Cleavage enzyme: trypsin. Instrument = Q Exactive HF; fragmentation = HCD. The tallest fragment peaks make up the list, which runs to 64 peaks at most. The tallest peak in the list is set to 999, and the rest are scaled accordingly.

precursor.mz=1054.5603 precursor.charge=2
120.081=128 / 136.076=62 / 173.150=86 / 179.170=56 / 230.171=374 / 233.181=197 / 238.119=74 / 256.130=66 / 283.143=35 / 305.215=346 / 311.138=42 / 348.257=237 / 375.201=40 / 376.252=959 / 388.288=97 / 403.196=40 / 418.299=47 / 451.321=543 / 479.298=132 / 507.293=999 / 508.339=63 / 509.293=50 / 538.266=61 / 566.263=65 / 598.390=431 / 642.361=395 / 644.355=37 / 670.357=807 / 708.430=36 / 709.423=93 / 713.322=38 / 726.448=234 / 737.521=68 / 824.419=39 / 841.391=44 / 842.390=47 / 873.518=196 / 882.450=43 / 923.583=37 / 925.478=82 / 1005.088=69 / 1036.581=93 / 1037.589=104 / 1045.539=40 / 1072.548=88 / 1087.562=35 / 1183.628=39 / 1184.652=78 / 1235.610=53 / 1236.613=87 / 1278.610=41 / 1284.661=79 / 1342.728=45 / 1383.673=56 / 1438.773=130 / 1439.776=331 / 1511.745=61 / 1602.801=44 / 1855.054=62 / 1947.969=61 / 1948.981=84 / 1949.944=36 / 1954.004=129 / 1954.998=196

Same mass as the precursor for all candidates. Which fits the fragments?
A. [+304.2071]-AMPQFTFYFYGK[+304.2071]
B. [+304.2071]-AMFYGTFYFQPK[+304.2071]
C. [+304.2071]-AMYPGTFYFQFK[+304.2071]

Candidate C: [+304.2071]-AMYPGTFYFQFK[+304.2071]. Matches (b and y ions) = 4 for A, 3 for B and 12 for C.

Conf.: 0.99
Peak identities: b2 507.29, b1 376.25, b3 670.36, y1 451.32, y2 598.39, a3 642.36, cleaved tag 305.22, a1 348.26, y3 726.45, y4 873.52, a2 479.30, y9 1438.77, imm(F) 120.08, y5 isotope 1037.59, y3-NH3 709.42, y5 1036.58, b7 1072.55, b6 925.48, int. PGT-H2O 238.12, int. PGT 256.13, int. PGTFY 566.26, imm(Y) 136.08, b8 1235.61, int. FY 311.14, int. PGTF 403.20, int. FY-CO 283.14